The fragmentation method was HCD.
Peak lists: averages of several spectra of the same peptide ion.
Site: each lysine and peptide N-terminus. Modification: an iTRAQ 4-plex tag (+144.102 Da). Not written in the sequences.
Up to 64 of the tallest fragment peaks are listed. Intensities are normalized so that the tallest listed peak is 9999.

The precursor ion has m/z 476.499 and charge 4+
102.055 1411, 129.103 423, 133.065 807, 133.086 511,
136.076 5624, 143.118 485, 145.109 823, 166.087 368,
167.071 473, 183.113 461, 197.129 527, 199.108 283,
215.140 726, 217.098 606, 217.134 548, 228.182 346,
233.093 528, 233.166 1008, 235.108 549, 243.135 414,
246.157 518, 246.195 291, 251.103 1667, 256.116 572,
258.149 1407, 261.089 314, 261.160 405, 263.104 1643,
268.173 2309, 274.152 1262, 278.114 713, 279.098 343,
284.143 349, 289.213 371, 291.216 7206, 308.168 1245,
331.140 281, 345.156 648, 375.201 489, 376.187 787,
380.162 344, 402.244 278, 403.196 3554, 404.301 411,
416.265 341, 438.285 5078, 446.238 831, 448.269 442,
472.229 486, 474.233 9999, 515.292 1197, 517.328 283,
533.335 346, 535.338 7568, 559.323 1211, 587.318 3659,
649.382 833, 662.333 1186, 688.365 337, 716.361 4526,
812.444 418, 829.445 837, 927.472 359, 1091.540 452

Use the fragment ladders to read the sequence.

For the precursor at m/z 476.499 in charge state 4+, the neutral mass is 1901.967 Da.

Start at 19.018 (water plus a proton) and follow the y series from the C-terminus:
y1 291.216: +272.198 = K(+144.10)
y2 438.285: +147.069 = F
y3 535.338: +97.053 = P
y4 649.382: +114.044 = N
y5 812.444: +163.062 = Y
y6 927.472: +115.028 = D
Interval from the last y ion to the full peptide (MH+): 975.50 = a stretch of undetermined residues

Starting from a proton (1.007), the b series reads from the N-terminus:
b1 274.152: +273.145 = E with the terminal +144.10
b2 403.196: +129.044 = E
b3 474.233: +71.037 = A
b4 587.318: +113.085 = L/I
b5 716.361: +129.043 = E
b6 829.445: +113.084 = L/I
b8 1091.540: +262.095 = possibly D + F, or M + M

b 829.445 plus y 927.472 differs from the neutral mass plus two protons by 147.06 = F

The peptide that matches is EEALELFDYNPFK, with a calculated mass of 1901.965 Da. Note that the steps do not separate L from I.

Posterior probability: 99%
Matched peaks: imm(E) = 102.055 | imm(Y) = 136.076 | cleaved tag = 145.109 | internal LE-CO = 215.140 | internal LF-CO = 233.166 | internal FD-CO = 235.108 | internal LE = 243.135 | a1 = 246.157 | internal DY-CO = 251.103 | internal LF = 261.160 | internal FD = 263.104 | y3++ = 268.173 | b1 = 274.152 | internal YN = 278.114 | internal DY = 279.098 | y1 = 291.216 | a2 = 375.201 | internal LFD = 376.187 | b2 = 403.196 | y2 = 438.285 | a3 = 446.238 | b3 = 474.233 | y3-H2O = 517.328 | y3 = 535.338 | a4 = 559.323 | b4 = 587.318 | y4 = 649.382 | a5 = 688.365 | b5 = 716.361 | y5 = 812.444 | b6 = 829.445 | y6 = 927.472 | b8 = 1091.540